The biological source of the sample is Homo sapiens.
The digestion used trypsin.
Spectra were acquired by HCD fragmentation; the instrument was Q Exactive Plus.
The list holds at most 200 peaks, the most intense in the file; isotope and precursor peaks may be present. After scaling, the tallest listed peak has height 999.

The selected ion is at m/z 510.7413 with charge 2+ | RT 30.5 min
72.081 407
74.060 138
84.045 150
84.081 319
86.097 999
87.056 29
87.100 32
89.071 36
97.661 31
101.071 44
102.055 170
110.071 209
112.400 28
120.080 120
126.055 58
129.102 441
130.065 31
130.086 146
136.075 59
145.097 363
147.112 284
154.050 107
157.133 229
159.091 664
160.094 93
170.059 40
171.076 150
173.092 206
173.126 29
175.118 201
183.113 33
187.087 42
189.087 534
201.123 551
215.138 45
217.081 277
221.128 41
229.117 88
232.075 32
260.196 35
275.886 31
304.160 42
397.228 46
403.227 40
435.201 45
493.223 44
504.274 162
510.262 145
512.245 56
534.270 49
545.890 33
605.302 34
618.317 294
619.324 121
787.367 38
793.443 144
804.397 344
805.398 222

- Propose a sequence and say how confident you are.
  SEWNTVER
Match probability: 99%

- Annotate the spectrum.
  immonium W at 159.091 | a2 at 189.087 | immonium V at 72.081 | y6 at 804.397 | y5 at 618.317 | b2 at 217.081 | y6 13C at 805.398 | y1 at 175.118 | immonium E at 102.055 | y4 at 504.274 | immonium E-H2O at 84.045 | immonium T at 74.060 | y5 13C at 619.324 | immonium W 13C at 160.094 | y2 at 304.160 | y3 at 403.227 | y6-NH3 at 787.367 | immonium N at 87.056

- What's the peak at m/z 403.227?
  Assignment for m/z 403.227: y3, i.e. the last 3 residues (VER), charge 1+.

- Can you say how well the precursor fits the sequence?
  The error is +0.8 ppm, given a calculated m/z of 510.7409.

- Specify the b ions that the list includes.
  b2.